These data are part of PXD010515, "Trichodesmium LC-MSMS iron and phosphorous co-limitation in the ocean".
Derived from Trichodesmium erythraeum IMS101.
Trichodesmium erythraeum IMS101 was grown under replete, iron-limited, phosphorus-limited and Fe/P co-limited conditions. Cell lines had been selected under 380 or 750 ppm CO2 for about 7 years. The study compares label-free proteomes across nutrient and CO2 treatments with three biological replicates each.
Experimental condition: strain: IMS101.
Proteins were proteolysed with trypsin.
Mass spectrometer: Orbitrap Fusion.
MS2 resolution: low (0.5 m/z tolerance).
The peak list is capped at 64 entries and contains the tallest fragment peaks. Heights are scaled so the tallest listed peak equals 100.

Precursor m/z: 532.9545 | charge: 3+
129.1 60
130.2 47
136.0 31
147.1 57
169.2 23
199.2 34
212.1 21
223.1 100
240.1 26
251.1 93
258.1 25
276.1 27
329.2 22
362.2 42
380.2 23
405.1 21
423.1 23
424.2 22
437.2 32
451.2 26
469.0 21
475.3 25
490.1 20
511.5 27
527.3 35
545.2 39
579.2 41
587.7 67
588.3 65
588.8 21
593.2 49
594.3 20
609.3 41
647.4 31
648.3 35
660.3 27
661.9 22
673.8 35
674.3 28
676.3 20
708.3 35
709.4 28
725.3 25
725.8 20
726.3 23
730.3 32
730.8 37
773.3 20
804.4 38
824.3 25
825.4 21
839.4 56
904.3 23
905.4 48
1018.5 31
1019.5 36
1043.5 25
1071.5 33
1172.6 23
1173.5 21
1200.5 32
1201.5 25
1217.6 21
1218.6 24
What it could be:
- HLEAQLTRPQFEK (confidence 99%)
Modifications: none | Chemical formula: C71H113N21O21 | Monoisotopic mass: 1595.8420 Da | Precursor error: -0.2 ppm | Backbone bonds with an ion: 11 of 12 | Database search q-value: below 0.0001 | Protein: Chaperone protein DnaK (dnaK, Q114R4) | Location: 289-301 | Taxon: Trichodesmium erythraeum | Observed mass: 1595.842 Da | Order not shown by the fragments: P9-Q10
Annotation: {"y1-18": 129.1, "y1": 147.1, "y3^2": 212.1, "a2": 223.1, "b2": 251.1, "y2-18": 258.1, "y2": 276.1, "b3-18": 362.2, "b3": 380.2, "y3-18": 405.1, "y3": 423.1, "b4": 451.2, "b8^2": 475.3, "precursor-18^3": 527.3, "b5": 579.2, "b10^2": 587.7, "y10^2": 609.3, "y5": 648.3, "y11^2": 673.8, "b12^2": 725.8, "y12^2": 730.8, "y6": 804.4, "y7": 905.4, "y8": 1018.5, "y10": 1217.6}